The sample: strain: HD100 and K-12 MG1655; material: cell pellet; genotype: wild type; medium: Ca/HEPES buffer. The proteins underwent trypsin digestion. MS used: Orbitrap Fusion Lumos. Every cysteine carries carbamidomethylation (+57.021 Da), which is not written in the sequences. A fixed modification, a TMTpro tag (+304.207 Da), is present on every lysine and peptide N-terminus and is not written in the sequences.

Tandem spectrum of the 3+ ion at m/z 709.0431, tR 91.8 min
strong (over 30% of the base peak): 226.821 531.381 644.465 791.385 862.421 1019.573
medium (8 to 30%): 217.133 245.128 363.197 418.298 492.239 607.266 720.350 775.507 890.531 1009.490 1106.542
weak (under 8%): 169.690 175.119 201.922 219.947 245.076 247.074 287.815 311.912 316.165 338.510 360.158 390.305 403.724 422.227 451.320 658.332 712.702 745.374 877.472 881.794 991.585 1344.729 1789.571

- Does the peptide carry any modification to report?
  The answer is no.

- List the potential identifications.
  - LLLMDEPFAALDESTR, probability 0.99

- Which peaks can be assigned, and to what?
  y1 (175.119), int(PF-CO) (217.133), int(DE) (245.076), int(PF) (245.128), int(MD) (247.074), int(PFA) (316.165), int(LMD) (360.158), y3 (363.197), a1 (390.305), b1 (418.298), y4 (492.239), b2 (531.381), y5 (607.266), b3 (644.465), y6 (720.350), b4 (775.507), y7 (791.385), y8 (862.421), b5 (890.531), a6 (991.585), y9 (1009.490), b6 (1019.573), y10 (1106.542)

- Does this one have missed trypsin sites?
  There are none.

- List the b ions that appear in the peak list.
  b1, b2, b3, b4, b5 and b6.